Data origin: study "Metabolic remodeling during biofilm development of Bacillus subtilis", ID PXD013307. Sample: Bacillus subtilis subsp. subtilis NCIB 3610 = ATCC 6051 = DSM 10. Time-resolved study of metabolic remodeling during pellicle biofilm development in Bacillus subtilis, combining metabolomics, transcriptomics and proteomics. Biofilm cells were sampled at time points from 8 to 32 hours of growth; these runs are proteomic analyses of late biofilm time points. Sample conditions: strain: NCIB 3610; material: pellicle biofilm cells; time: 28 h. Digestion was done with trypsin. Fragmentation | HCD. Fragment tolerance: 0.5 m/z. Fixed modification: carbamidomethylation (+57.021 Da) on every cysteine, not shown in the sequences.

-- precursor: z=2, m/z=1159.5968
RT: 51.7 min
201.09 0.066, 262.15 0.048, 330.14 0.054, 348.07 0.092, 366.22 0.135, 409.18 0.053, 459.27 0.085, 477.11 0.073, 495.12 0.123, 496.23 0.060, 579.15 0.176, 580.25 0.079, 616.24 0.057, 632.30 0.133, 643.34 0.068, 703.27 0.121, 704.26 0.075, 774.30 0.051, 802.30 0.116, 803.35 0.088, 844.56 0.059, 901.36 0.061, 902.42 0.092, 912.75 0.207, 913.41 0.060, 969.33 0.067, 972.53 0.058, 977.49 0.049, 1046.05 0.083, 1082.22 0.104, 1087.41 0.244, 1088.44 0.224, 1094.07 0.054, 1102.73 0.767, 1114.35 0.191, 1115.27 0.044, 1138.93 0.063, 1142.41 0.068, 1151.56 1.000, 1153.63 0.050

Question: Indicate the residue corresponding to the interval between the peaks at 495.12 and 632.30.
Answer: Spacing 137.18 -> histidine (H), residue mass 137.06.

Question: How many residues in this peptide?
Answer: It contains 21 residues.

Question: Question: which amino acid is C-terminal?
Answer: Arginine, R.

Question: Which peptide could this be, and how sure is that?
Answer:
  DLHEHAVVADAVAAALRPFCR | almost certain, 99%

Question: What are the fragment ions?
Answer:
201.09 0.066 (a_2), 262.15 0.048 (n/a), 330.14 0.054 (n/a), 348.07 0.092 (b_3-H2O), 366.22 0.135 (b_3), 409.18 0.053 (n/a), 459.27 0.085 (n/a), 477.11 0.073 (b_4-H2O), 495.12 0.123 (b_4), 496.23 0.060 (n/a), 579.15 0.176 (y_4), 580.25 0.079 (y_4 iso1), 616.24 0.057 (y_11++), 632.30 0.133 (b_5), 643.34 0.068 (n/a), 703.27 0.121 (b_6), 704.26 0.075 (n/a), 774.30 0.051 (a_7), 802.30 0.116 (b_7), 803.35 0.088 (n/a), 844.56 0.059 (n/a), 901.36 0.061 (b_8), 902.42 0.092 (y_7-NH3), 912.75 0.207 (y_17++), 913.41 0.060 (n/a), 969.33 0.067 (n/a), 972.53 0.058 (n/a), 977.49 0.049 (y_18++), 1046.05 0.083 (n/a), 1082.22 0.104 (n/a), 1087.41 0.244 (b_10), 1088.44 0.224 (n/a), 1094.07 0.054 (n/a), 1102.73 0.767 (n/a), 1114.35 0.191 (n/a), 1115.27 0.044 (n/a), 1138.93 0.063 (n/a), 1142.41 0.068 (n/a), 1151.56 1.000 (parent-NH3++), 1153.63 0.050 (n/a)